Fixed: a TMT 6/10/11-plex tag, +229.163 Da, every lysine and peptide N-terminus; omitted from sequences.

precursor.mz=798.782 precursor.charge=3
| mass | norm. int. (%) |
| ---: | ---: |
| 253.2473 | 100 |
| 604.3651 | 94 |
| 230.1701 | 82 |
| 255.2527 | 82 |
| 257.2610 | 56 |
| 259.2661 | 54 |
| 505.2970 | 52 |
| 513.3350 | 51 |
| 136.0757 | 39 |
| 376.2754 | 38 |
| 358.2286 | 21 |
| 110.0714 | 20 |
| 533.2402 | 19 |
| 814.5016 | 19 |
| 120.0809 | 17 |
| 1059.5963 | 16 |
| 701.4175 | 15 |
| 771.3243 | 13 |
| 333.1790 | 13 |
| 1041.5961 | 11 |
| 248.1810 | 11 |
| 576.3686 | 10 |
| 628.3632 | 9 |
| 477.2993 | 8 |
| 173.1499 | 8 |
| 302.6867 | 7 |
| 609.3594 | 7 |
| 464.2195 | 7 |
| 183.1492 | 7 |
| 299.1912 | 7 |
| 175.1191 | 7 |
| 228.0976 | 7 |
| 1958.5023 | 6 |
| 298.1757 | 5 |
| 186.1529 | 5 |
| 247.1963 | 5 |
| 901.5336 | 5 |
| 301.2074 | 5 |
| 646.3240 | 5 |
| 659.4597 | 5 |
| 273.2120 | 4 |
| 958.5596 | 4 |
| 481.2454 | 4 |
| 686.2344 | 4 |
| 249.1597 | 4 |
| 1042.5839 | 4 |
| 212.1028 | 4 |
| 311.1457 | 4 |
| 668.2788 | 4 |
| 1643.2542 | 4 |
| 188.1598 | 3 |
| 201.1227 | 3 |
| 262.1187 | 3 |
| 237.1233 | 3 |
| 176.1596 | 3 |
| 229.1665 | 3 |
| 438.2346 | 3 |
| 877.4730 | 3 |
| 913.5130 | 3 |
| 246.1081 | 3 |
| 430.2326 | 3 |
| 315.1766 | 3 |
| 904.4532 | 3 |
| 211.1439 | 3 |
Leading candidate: QFVPISGTYIFNGIDHK (prob. 99%)
Mods: only the fixed ones; Explained intensity: 53%; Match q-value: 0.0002; Protein: NEDD8-activating enzyme E1 regulatory subunit (KIW84_075411, A0A9D4VTM4); Residues: 501-517; Protein's organism: Pisum sativum; Measured neutral mass: 2393.324 Da; Order not shown by the fragments: Y9-I14
Ion assignments: imm H 110.0714, imm F 120.0809, imm Y 136.0757, internal PI-CO 183.1492, internal IS 201.1227, internal PI 211.1439, internal SGT-H2O 228.0976, whole tag 230.1701, internal SGT 246.1081, internal FN 262.1187, internal PIS 298.1757, b1 358.2286, y1 376.2754, a2 477.2993, b2 505.2970, y2 513.3350, a3 576.3686, b3 604.3651, y3 628.3632, b4 701.4175, b5 814.5016, b6 901.5336, b7 958.5596, b8-H2O 1041.5961, b8-NH3 1042.5839, b8 1059.5963

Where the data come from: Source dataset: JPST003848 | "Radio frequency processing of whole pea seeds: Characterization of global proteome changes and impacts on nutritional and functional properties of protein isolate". The sample derives from Lathyrus oleraceus subsp. oleraceus. The sample: material: seed protein isolate. Digestion enzyme: trypsin. Acquisition was done on Q Exactive.